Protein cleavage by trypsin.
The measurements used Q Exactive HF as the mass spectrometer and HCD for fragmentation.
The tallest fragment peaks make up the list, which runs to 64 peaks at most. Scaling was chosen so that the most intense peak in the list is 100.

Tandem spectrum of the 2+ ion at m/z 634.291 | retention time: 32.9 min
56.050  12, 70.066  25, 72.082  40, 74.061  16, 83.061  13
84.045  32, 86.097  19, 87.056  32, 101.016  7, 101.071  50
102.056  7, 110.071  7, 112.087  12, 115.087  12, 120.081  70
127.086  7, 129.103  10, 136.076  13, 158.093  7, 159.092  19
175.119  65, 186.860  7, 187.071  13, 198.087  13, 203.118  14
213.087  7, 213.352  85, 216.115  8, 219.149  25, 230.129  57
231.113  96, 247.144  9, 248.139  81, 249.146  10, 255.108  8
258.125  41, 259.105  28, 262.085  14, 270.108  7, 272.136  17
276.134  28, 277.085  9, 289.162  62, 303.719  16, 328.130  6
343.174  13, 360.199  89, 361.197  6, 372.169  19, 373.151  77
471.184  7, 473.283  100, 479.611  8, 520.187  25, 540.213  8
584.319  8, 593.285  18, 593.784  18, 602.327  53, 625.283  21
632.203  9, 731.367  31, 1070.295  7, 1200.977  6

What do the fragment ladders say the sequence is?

The uncharged mass of the precursor at m/z 634.291 (2+) is 1266.567 Da.

Series: y; read from: C-terminus; start: water plus a proton (19.018):
y1 175.119: +156.101 = R
y2 289.162: +114.043 = N
y3 360.199: +71.037 = A
y4 473.283: +113.084 = L/I
y5 602.327: +129.044 = E
y6 731.367: +129.040 = E
Delta mass, final y ion to intact peptide (MH+): 536.21 = residues not identified by this step

Partial sequence: <gap 536.21>EELANR. I and L are not distinguished.

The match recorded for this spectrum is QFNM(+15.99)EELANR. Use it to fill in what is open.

QFNM(+15.99) accounts for the 536.21 gap (calc. 536.205).
Peptide mass: 1266.566 Da (calculated).

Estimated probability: 99%
Fragment assignments: 84.045 [immonium E-18] | 86.097 [immonium L/I] | 87.056 [immonium N] | 101.071 [a1] | 102.056 [immonium E] | 112.087 [immonium R-17] | 120.081 [immonium F] | 158.093 [y1-17] | 175.119 [y1] | 248.139 [a2] | 258.125 [b2-18] | 259.105 [b2-17] | 262.085 [int NM(+15.99)] | 272.136 [y2-17] | 276.134 [b2] | 277.085 [int M(+15.99)E] | 289.162 [y2] | 343.174 [y3-17] | 360.199 [y3] | 372.169 [b3-18] | 373.151 [b3-17] | 473.283 [y4] | 520.187 [b4-17] | 584.319 [y5-18] | 602.327 [y5] | 625.283 [p-18^2] | 731.367 [y6]